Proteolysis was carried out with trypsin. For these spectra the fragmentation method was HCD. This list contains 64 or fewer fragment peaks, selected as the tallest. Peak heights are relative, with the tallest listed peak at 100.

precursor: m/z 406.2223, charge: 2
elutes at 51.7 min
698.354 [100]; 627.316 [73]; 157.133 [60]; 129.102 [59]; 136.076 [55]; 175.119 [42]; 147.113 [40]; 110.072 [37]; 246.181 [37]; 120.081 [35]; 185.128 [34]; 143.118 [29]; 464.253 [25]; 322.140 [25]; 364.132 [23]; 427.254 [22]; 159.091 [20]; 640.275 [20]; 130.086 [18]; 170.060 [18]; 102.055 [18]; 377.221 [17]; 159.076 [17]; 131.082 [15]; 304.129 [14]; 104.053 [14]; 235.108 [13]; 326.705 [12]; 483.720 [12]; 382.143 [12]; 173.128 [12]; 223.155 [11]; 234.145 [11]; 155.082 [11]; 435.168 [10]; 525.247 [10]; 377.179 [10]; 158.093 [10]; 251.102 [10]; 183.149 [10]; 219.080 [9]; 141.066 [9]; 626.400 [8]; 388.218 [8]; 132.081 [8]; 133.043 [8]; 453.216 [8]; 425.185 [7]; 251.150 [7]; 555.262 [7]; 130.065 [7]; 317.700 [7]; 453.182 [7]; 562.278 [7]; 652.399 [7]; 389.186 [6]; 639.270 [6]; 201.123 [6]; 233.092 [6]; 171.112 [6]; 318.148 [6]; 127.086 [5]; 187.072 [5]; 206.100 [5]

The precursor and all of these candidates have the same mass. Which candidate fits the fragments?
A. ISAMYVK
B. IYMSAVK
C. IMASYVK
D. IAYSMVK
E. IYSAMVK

Answer: D (IAYSMVK). Matched b and y ions by option: 4 for A, 3 for B, 3 for C, 7 for D and 4 for E.

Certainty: very strong
Ion assignments: y(1)+ +K = 147.113 | y(2)+ +V = 246.181 | y(3)+ +M = 377.221 | y(4)+ +S = 464.253 | y(5)+ +Y = 627.316 | y(6)+ +A = 698.354 | b(2)+ +IA = 185.128 | y(1)-H2O+ = 129.102 | y(1)-NH3+ = 130.086 | a(2)+ = 157.133 | int AYS-H2O = 304.129 | int SMV = 318.148 | int AYS = 322.140 | int YSM-H2O = 364.132 | int YSM = 382.143 | int AYSM = 453.182 | imm M = 104.053 | imm Y = 136.076